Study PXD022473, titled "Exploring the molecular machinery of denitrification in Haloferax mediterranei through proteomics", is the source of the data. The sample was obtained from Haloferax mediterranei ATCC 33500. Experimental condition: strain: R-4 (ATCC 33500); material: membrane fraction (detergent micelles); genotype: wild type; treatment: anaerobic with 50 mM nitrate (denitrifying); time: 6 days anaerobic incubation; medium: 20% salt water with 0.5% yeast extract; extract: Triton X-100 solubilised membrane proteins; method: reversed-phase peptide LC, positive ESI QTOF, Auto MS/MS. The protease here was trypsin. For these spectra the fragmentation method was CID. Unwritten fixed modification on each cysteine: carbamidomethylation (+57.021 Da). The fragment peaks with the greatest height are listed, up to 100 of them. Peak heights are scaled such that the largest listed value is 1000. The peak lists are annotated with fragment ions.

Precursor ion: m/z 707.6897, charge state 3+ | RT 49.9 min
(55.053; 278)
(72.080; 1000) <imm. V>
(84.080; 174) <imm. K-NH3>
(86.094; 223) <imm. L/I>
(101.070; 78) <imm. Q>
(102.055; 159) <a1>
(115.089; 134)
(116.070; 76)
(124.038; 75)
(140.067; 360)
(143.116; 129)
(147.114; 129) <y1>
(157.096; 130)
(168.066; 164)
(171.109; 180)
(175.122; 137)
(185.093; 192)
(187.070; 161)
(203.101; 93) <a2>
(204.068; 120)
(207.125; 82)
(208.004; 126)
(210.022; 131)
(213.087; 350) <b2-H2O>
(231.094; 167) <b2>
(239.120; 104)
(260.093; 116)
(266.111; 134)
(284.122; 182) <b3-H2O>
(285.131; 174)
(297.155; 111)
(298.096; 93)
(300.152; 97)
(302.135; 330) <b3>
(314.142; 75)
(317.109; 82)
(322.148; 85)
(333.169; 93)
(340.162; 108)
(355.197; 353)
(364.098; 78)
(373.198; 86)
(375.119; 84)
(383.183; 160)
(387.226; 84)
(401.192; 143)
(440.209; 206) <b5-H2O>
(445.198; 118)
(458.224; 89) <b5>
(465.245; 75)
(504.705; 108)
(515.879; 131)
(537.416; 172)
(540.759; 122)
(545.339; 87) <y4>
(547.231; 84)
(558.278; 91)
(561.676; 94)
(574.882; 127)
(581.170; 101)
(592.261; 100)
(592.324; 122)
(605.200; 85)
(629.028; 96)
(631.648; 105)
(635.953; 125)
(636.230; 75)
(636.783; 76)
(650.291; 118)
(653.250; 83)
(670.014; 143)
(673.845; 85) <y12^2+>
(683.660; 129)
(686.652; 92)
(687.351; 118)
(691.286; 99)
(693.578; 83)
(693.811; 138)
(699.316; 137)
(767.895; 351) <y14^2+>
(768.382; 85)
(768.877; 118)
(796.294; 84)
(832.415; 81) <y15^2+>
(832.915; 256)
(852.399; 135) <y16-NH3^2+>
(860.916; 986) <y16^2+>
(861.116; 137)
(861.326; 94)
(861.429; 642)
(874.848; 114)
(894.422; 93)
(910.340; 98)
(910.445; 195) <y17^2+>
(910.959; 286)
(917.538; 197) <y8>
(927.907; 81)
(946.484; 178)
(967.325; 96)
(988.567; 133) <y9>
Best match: ETAVGESTDDQATALSELRK
Estimated probability: 90%
Alternative assignments: none in contention
Modifications: none | Chemical formula: C86H145N25O37 | Calculated mass: 2120.0233 Da | Explained intensity: 35% | Bonds covered: 10 of 19 | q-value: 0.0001 | Source protein: Permease (HFX_2117, I3R6E8) | Taxon: Haloferax mediterranei | Observed mass: 2120.047 Da | Residues whose order the peaks leave open: E1-T2, S7-T8, D9-Q11, T13-S16, E17-R19